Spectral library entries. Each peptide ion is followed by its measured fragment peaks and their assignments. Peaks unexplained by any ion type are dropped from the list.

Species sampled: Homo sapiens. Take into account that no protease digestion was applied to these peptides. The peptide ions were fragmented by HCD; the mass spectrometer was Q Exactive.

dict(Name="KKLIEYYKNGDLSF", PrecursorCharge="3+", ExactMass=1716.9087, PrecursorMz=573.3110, mzs=[166.09, 172.07, 201.12, 235.11, 243.13, 253.12, 257.20, 287.10, 370.28, 483.37, 612.41, 619.35, 668.35, 676.86, 724.90, 733.41, 767.92, 768.41, 775.47, 776.92, 780.39, 938.53, 1066.63], intensities=[10000, 332, 465, 571, 286, 3433, 679, 450, 536, 655, 583, 289, 450, 1974, 297, 1425, 262, 428, 645, 778, 269, 994, 254], annotation=["y1+", "int NG", "int LS", "y2-H2O+", "int IE", "y2+", "b2+", "int NGD", "b3+", "b4+", "b5+", "b10++", "b11-NH3++", "b11++", "b12-NH3++", "b12++", "b13-H2O++", "b13-NH3++", "b6+", "b13++", "y7+", "b7+", "b8+"])
Conf.: near certain, 99%

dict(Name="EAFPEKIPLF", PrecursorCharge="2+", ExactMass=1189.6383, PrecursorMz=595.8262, mzs=[166.09, 173.09, 183.08, 183.15, 199.11, 201.09, 211.14, 217.13, 227.10, 245.13, 279.17, 330.14, 348.16, 355.20, 371.23, 376.22, 413.25, 422.25, 468.28, 489.31, 495.79, 502.27, 565.33, 617.40, 678.42, 684.33, 746.44, 797.42, 815.43, 825.49, 843.50, 894.47, 912.48, 990.56, 1025.56], intensities=[5034, 3796, 2551, 2146, 328, 8398, 3574, 288, 1862, 316, 1069, 549, 756, 4888, 469, 4731, 553, 6436, 10000, 687, 1009, 598, 1265, 489, 1786, 332, 765, 3843, 2094, 776, 3840, 369, 320, 363, 423], annotation=["y1+", "a2+", "b2-H2O+", "int IP-CO", "int PE-CO", "b2+", "int IP", "int FP-CO", "int PE", "int FP", "y2+", "b3-H2O+", "b3+", "int PEK", "int EKI", "y3+", "y7-H2O++", "y7++", "int PEKI", "y4+", "y8++", "int FPEK", "int PEKIP", "y5+", "int PEKIPL", "b6-H2O+", "y6+", "b7-H2O+", "b7+", "y7-H2O+", "y7+", "b8-H2O+", "b8+", "y8+", "b9+"])
Conf.: near certain, 99%

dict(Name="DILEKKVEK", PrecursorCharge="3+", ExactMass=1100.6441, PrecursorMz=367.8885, mzs=[129.10, 130.09, 147.11, 201.12, 215.14, 229.12, 243.13, 257.20, 258.14, 276.16, 307.70, 316.21, 329.55, 356.27, 357.21, 371.73, 375.22, 380.73, 428.27, 437.27, 471.25, 485.31, 493.81, 503.32, 613.40, 631.41, 727.43, 742.44, 760.46], intensities=[2477, 526, 1018, 10000, 1548, 1038, 779, 252, 408, 362, 212, 514, 211, 124, 104, 1064, 555, 456, 842, 5664, 290, 573, 310, 780, 331, 1783, 367, 271, 1313], annotation=["y1-H2O+", "y1-NH3+", "y1+", "a2+", "int LE-CO", "b2+", "int LE", "int KK", "y2-H2O+", "y2+", "y5-NH3++", "y5++", "y8+++", "int KKV", "y3-H2O+", "y6-H2O++", "y3+", "y6++", "y7-H2O++", "y7++", "b4+", "y4-H2O+", "y8++", "y4+", "y5-H2O+", "y5+", "b6+", "y6-H2O+", "y6+"])
Conf.: near certain, 99%

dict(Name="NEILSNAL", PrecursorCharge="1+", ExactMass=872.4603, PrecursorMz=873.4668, mzs=[186.09, 201.12, 202.08, 216.10, 227.18, 244.09, 273.12, 297.16, 314.21, 315.17, 317.18, 329.18, 357.18, 386.20, 387.19, 404.21, 453.23, 470.26, 499.29, 500.27, 517.30, 539.28, 557.29, 613.36, 654.31, 724.36, 725.35, 742.37, 856.44], intensities=[635, 292, 657, 774, 337, 7617, 1182, 360, 247, 706, 334, 970, 10000, 1904, 398, 454, 381, 1788, 804, 732, 536, 460, 529, 308, 246, 268, 913, 1888, 258], annotation=["int NA", "int LS", "int SN", "a2+", "int IL", "b2+", "int SNA", "int LSN-H2O", "int ILS", "int LSN", "y3+", "a3+", "b3+", "y4-H2O+", "y4-NH3+", "y4+", "b4-NH3+", "b4+", "y5-H2O+", "y5-NH3+", "y5+", "b5-H2O+", "b5+", "y6-NH3+", "b6-NH3+", "b7-H2O+", "b7-NH3+", "b7+", "prec-NH3+"])
Conf.: near certain, 99%

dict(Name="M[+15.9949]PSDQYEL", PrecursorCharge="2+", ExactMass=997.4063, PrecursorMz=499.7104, mzs=[132.10, 136.08, 243.13, 245.10, 447.15, 511.21, 557.20, 575.21, 674.28, 710.28, 738.27], intensities=[10000, 9367, 3239, 935, 863, 937, 781, 5774, 1078, 1108, 2212], annotation=["y1+", "immonium Y", "y2-H2O+", "b2+", "b4+", "b5-CH4SO+", "b5-H2O+", "b5+", "b6-CH4SO+", "a6+", "b6+"])
Conf.: near certain, 99%

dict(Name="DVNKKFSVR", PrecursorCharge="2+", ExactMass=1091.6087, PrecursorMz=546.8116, mzs=[175.12, 187.11, 215.10, 243.15, 329.15, 361.22, 382.74, 431.25, 439.76, 480.78, 489.30, 508.29, 537.80, 538.30, 585.34, 636.38, 732.41, 764.48, 861.49, 878.52], intensities=[2407, 7108, 2851, 2580, 926, 1398, 1211, 2058, 6452, 713, 4147, 6326, 1109, 6159, 686, 10000, 499, 3433, 878, 4626], annotation=["y1+", "a2+", "b2+", "int NK", "b3+", "y3+", "y6++", "y7-NH3++", "y7++", "y8-NH3++", "y8++", "y4+", "prec-H2O++", "prec-NH3++", "b5+", "y5+", "b6+", "y6+", "y7-NH3+", "y7+"])
Conf.: near certain, 99%